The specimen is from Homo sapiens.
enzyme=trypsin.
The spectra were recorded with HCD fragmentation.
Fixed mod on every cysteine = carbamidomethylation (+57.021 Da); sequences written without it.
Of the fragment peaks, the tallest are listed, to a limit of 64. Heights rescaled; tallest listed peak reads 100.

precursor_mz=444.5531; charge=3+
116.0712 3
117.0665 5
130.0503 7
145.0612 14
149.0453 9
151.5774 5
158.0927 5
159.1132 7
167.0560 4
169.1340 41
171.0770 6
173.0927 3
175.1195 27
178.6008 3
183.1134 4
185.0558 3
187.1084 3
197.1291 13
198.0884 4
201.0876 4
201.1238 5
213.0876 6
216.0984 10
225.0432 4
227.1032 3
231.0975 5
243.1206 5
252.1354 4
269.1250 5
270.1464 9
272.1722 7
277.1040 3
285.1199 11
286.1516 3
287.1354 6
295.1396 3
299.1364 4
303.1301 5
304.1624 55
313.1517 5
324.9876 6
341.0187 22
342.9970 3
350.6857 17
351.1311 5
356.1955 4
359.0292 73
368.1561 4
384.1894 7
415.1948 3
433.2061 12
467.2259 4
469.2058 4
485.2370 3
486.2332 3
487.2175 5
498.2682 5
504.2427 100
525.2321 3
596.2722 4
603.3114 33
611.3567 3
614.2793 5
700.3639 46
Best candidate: SGASVTEPVAEER
Estimated probability: 99%
Other possibilities: nothing close
Modifications: none | Formula: C54H90N16O23 | Precursor error: +0.7 ppm | Cleavages seen: 9 of 12 | Protein: Tumor necrosis factor receptor superfamily member 8 (TNFRSF8, P28908) | Location: 449-461 | Order not fixed by the main ion series: S1-G2, V5-E7
Fragment ions:
- 117.0665: a2
- 145.0612: b2
- 158.0927: y1-NH3
- 159.1132: internal SV-CO
- 169.1340: internal PV-CO
- 173.0927: internal AE-CO
- 175.1195: y1
- 183.1134: internal VT-H2O
- 187.1084: internal SV
- 197.1291: internal PV
- 198.0884: b3-H2O
- 201.0876: internal AE
- 201.1238: internal VT
- 213.0876: internal TE-H2O
- 216.0984: b3
- 227.1032: internal EP
- 231.0975: internal TE
- 285.1199: b4-H2O
- 286.1516: y2-H2O
- 287.1354: y2-NH3
- 303.1301: b4
- 304.1624: y2
- 350.6857: y6^2
- 384.1894: b5-H2O
- 415.1948: y3-H2O
- 433.2061: y3
- 485.2370: b6-H2O
- 486.2332: y4-H2O
- 487.2175: y4-NH3
- 504.2427: y4
- 603.3114: y5
- 614.2793: b7-H2O
- 700.3639: y6